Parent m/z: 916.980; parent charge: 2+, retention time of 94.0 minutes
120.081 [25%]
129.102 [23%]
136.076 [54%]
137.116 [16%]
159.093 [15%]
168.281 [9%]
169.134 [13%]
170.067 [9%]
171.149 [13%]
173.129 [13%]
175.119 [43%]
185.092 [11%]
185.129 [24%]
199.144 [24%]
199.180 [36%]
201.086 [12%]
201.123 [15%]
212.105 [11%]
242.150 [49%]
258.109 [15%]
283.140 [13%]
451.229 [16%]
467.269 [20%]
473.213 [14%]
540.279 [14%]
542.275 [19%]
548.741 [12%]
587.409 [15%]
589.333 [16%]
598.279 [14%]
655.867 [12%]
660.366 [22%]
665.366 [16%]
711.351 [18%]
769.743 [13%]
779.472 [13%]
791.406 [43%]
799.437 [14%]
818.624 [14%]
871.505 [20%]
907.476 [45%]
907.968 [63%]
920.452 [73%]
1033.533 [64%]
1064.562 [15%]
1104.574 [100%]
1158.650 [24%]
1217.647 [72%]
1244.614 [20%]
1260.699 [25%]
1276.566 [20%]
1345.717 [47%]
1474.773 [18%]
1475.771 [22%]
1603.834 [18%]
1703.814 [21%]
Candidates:
1. KTQEQLALEMAELTAR picked at isotope +1 (0.90)
Modified residues: none | Monoisotopic mass: 1830.9509 Da | Explained intensity: 53% | Cleavages seen: 10 of 15 | Taxon: Homo sapiens | Observed mass: 1831.945 Da (M+1 peak) | Order not fixed by the main ion series: K1-Q3, E12-A15
Explained peaks:
1104.574: y10
920.452: y8
1217.647: y11
1033.533: y9
907.968: prec-17^2
242.150: int(QL)
1345.717: y12
907.476: prec-18^2
175.119: y1
791.406: y7
185.129: int(LA)
660.366: y6
1475.771: y13 M+1
1474.773: y13
589.333: y5
258.109: int(QE)
598.279: b5-17
799.437: b7
201.086: int(AE)

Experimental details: Sample species: Homo sapiens. Proteolysis was carried out with trypsin. The peptide ions were fragmented by HCD.